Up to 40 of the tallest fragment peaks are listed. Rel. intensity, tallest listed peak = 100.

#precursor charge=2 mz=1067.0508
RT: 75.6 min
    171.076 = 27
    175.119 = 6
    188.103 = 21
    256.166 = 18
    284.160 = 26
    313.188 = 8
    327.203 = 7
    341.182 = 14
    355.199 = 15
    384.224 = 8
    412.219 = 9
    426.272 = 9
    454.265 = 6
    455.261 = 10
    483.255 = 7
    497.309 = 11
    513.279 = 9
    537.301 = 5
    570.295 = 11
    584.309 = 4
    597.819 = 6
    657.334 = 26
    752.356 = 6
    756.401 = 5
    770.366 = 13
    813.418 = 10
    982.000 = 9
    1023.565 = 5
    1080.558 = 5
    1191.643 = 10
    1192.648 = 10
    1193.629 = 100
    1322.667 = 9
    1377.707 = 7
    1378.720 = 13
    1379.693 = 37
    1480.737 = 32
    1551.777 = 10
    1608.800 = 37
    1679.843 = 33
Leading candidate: GLP(ox)GIAGATGEP(ox)GPLGVSGPP(ox)GAR - 0.70 or none of these - 0.30
Neutral mass: 2132.087 Da
Fragment ions: 171.076 [internal P(ox)G], 175.119 [y1+], 256.166 [a3+], 284.160 [b3+], 313.188 [a4+], 341.182 [b4+], 355.199 [internal P(ox)GIA], 412.219 [internal P(ox)GIAG], 426.272 [a5+], 454.265 [b5+], 483.255 [internal P(ox)GIAGA], 513.279 [y5+], 537.301 [internal P(ox)GPLGV], 570.295 [y6+], 657.334 [y7+], 756.401 [y8+], 813.418 [y9+], 982.000 [y22++], 1023.565 [y11+], 1193.629 [y13+], 1322.667 [y14+], 1377.707 [b16+], 1379.693 [y15+], 1480.737 [y16+], 1551.777 [y17+], 1608.800 [y18+], 1679.843 [y19+]

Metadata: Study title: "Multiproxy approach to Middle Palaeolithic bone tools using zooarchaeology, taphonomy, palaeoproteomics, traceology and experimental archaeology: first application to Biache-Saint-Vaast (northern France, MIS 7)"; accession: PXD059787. Middle Palaeolithic bone tools from an archaeological site in northern France were studied with a combined zooarchaeological, taphonomic, palaeoproteomic, use-wear and experimental approach. Palaeoproteomics was used to identify the animal taxa (bovids, rhinoceroses, cervids) chosen as raw material for the tools. Each run is one archaeological bone specimen. Digestion of the proteins employed trypsin. Fragmentation was carried out by HCD.